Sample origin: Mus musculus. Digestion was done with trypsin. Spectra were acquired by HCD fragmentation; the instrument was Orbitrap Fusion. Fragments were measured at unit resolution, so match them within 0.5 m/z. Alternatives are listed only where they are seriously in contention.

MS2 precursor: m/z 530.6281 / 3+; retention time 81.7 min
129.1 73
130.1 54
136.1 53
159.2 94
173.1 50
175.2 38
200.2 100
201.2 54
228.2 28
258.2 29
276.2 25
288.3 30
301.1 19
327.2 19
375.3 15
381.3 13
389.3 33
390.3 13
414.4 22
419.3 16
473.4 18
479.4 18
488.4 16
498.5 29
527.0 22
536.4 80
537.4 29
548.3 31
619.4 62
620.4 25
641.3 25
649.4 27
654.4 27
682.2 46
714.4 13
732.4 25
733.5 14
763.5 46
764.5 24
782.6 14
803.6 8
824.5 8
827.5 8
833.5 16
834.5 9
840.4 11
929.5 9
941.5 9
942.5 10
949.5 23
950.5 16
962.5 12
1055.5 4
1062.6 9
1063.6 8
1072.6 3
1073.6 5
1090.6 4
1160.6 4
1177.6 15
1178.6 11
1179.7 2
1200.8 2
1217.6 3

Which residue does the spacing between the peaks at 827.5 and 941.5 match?
The gap comes to 114.0. The residue that fits is asparagine (N), residue mass 114.0.

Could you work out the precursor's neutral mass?
Computed: 1588.862 Da. Method: (m/z − 1.00728) × 3.

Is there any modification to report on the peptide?
No, none to report.

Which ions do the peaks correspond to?
y1-H2O	129.1
imm. W	159.2
a2	200.2
b2	228.2
y2-H2O	258.2
y2	276.2
y3	389.3
b7 2+	414.4
y4	536.4
y4 M+1	537.4
b6	641.3
y5	649.4
y11 2+	682.2
y6	763.5
y6 M+1	764.5
b7	827.5
b8	941.5
y7	949.5
y7 M+1	950.5
y8	1062.6
y9-NH3	1160.6
y9	1177.6
y9 M+1	1178.6

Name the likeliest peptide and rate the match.
NLGKDIWNIFLEK 99%

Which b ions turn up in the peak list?
b2, b6, b7 and b8.

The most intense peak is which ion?
Peak m/z 200.2 -> a2: the first 2 residues (NL), charge 1+, minus CO.